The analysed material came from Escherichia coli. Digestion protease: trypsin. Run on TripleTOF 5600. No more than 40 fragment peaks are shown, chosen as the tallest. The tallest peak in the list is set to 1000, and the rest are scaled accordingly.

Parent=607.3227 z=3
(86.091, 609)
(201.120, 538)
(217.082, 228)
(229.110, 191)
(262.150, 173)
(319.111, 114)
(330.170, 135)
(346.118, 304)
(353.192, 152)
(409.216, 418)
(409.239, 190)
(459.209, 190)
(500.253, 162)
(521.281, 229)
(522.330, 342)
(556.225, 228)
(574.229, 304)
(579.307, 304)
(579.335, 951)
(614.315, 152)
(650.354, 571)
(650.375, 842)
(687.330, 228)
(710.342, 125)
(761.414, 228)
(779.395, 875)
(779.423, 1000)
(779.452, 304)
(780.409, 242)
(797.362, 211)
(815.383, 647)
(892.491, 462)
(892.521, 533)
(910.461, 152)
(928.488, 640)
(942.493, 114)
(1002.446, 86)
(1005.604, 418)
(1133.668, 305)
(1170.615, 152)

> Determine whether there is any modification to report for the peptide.
No.

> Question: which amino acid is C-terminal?
Arginine, symbol R.

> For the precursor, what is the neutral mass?
Mass (neutral) 1818.946 Da, computed as (m/z − 1.00728) × 3.

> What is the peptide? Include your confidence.
DLSEELQILEAGLFSR
Confidence: high

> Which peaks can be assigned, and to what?
m/z 262.150: y2
m/z 409.216: y3
m/z 579.335: y5
m/z 650.354: y6
m/z 779.395: y7
m/z 892.491: y8
m/z 574.229: b5
m/z 687.330: b6
m/z 815.383: b7
m/z 556.225: b5-H2O
m/z 797.362: b7-H2O
m/z 910.461: b8-H2O
m/z 201.120: a2
m/z 217.082: internal-SE
m/z 459.209: internal-LSEE

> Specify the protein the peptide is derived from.
DNA-directed RNA polymerase subunit beta (rpoB, P0A8V4), residues 959 to 974.

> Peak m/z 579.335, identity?
Identity of m/z 579.335: y5 - the last 5 residues (GLFSR), charge 1+.